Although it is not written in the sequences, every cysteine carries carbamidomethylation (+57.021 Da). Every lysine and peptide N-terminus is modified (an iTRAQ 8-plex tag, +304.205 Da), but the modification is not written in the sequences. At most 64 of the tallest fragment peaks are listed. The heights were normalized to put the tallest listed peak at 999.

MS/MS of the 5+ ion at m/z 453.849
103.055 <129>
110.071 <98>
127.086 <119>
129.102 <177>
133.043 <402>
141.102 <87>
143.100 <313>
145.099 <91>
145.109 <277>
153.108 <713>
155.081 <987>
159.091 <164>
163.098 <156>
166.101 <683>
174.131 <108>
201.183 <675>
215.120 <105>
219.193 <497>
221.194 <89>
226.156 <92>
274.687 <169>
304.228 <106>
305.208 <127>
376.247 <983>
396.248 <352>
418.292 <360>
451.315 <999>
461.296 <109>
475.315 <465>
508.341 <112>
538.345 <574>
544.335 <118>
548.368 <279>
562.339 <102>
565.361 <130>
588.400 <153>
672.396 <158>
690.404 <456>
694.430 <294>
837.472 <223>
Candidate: AVSQFFSGSCVPGVSK (prob. 99%)
PTMs: only the fixed ones
Chemical formula: C87[13C]14H161N25[15N]2O29S
Matched intensity: 42%
Backbone bonds with an ion: 8 of 15
Annotation:
y1 +K 451.315
y2 +S 538.345
y4 +GV 694.430
y5++ +P 396.248
b1 +A 376.247
b2 +V 475.315
b4 +SQ 690.404
b5 +F 837.472
b3-H2O 544.335
b4-H2O 672.396
imm(C(cam)) 133.043
cleaved tag 305.208

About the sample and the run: For digestion, trypsin was used. What were the spectra measured on? Q Exactive.